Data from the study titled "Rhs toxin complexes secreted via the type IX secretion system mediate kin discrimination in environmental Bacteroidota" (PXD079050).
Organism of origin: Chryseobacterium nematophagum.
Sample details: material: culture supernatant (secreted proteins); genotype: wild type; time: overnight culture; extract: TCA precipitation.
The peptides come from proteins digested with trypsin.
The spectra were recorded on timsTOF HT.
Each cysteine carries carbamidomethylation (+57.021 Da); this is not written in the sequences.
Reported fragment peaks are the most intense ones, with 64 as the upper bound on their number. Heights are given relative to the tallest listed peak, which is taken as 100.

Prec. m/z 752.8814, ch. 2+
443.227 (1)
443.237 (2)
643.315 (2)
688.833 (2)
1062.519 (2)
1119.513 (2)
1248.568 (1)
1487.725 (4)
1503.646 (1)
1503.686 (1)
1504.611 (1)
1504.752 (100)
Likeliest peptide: KKEYQNAAEPGNR
Confidence: good, 90%
Elemental formula: C63H101N21O22 | Calculated monoisotopic mass: 1503.7430 Da | Precursor mass error: +3.5 ppm | Matched intensity: 92% | Backbone bonds with an ion: 5 of 12 | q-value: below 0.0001
Fragment assignments:
prec+	1504.752
y(4)+	443.237
b(9)+	1062.519
y(6)+	643.315
y(12)++	688.833
y(10)+	1119.513
y(11)+	1248.568